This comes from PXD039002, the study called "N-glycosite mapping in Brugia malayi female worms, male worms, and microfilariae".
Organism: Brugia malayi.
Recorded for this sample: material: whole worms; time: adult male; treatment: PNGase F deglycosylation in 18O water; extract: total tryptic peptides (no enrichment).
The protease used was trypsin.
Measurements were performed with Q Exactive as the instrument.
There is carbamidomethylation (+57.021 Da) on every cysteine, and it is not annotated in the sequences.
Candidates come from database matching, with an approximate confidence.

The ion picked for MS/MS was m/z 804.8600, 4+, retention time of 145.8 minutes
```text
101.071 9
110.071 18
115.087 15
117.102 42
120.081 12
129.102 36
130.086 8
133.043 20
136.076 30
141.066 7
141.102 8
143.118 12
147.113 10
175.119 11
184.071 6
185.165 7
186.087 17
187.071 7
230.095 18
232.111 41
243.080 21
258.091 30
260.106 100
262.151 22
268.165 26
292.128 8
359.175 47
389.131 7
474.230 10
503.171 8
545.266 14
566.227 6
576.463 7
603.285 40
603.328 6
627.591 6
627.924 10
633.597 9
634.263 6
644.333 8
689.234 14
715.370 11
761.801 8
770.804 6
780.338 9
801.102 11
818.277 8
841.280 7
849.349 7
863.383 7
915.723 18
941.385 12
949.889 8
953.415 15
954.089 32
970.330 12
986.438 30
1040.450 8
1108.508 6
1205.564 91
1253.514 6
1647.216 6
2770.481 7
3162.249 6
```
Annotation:
101.071: imm Q
110.071: imm H
129.102: y1-H2O+
130.086: y1-NH3+
133.043: imm C(cam)
147.113: y1+
186.087: int(AN)
187.071: int(AD)
230.095: int(PC-CO)
232.111: a2+
258.091: int(PC)
260.106: b2+
359.175: b3+
389.131: int(PCM)
503.171: int(PCMN)
603.285: y10++
689.234: int(PCMNAD)
849.349: b15++
915.723: y24+++
941.385: b17-NH3++
949.889: b17++
953.415: y25+++
986.438: y26+++
1108.508: y9+
1205.564: y10+
Potential peptides:
#1 VCVLGDQQHCDEANANSIPCMNADELKK, 90%
Mods: only the fixed ones
Matched intensity: 58%
Cleavages seen: 8 of 27
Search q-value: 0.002
Protein: Ribosomal protein (bma-rpl-1, A0A0J9Y0D6)
Location: 64-91
Organism: Brugia malayi
Measured neutral mass: 3215.411 Da